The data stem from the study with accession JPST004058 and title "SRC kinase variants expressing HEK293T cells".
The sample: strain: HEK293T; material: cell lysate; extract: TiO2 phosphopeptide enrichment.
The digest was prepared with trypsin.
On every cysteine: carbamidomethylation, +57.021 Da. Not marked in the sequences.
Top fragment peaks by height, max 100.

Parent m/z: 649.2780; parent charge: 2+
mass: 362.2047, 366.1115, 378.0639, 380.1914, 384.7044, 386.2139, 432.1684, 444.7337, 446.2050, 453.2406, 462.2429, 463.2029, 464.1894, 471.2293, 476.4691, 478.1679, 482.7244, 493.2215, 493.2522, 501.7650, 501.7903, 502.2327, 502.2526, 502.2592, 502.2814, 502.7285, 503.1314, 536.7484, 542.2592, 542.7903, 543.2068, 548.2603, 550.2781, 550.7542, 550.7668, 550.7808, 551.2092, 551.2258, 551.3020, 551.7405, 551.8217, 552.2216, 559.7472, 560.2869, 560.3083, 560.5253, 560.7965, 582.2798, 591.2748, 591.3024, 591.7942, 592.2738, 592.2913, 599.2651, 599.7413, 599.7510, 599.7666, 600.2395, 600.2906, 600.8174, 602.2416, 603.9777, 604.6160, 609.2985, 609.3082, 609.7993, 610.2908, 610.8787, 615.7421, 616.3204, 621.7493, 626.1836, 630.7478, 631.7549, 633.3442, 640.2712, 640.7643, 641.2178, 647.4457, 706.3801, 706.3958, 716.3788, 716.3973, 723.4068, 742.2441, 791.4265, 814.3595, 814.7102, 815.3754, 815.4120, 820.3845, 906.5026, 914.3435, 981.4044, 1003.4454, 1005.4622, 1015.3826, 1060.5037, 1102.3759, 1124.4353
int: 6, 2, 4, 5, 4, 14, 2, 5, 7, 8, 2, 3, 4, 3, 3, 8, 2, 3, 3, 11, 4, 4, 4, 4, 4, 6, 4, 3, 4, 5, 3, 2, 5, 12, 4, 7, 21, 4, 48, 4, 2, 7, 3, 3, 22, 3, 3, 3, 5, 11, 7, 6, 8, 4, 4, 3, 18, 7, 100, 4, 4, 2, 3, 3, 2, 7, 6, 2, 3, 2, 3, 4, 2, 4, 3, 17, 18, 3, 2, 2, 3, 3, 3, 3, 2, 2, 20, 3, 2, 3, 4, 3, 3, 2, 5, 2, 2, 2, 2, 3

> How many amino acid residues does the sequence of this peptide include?
Residues: 11.

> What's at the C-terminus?
Arginine, i.e. R.

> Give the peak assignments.
y3 +PNR at 386.2139, y6 +PRT(ph) at 820.3845, y9(2+) +GGS(ph) at 551.2092, y10(2+) +P at 599.7413, b5 at 478.1679, y9-H3PO4 at 1003.4454, y9-H3PO4(2+) at 502.2327, y10-H3PO4(2+) at 550.7542, b5-H3PO4 at 380.1914, b7-H3PO4 at 633.3442, b8-H3PO4 at 814.3595, precursor-H3PO4(2+) at 600.2906, precursor-H2O(2+) at 640.2712, precursor-NH3(2+) at 640.7643

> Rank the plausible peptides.
VPGGS(ph)PRT(ph)PNR
Assignment confidence: secure, 99%
Other contenders: none

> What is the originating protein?
Cytoplasmic dynein 1 light intermediate chain 1 (DYNC1LI1, Q9Y6G9), residues 401 to 411.